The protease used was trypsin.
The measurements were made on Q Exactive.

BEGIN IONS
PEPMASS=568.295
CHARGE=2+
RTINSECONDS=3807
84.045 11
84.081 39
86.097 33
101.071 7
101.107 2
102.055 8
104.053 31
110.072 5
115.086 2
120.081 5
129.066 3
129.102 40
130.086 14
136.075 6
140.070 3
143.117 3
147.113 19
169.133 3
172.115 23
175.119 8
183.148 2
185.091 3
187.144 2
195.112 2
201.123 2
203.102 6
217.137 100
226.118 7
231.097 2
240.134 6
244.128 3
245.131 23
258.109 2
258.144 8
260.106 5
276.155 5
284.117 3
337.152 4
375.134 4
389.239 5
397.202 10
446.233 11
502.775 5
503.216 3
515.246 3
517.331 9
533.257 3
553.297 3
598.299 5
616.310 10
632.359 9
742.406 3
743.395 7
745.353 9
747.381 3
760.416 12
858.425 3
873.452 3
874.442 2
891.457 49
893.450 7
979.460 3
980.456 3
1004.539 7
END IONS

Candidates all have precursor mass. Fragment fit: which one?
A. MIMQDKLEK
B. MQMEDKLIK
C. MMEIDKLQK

MIMQDKLEK, choice A.

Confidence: confident, 99%
Annotated peaks:
147.113 y(1)
276.155 y(2)
389.239 y(3)
517.331 y(4)
632.359 y(5)
760.416 y(6)
891.457 y(7)
446.233 y(7)²⁺
1004.539 y(8)
502.775 y(8)²⁺
245.131 b(2)
129.102 y(1)-H2O
130.086 y(1)-NH3
258.144 y(2)-H2O
742.406 y(6)-H2O
743.395 y(6)-NH3
873.452 y(7)-H2O
217.137 a(2)
244.128 int DK
260.106 int MQ
375.134 int MQD
84.045 imm E-H2O
84.081 imm K-NH3
86.097 imm L/I
101.071 imm Q
101.107 imm K
102.055 imm E
104.053 imm M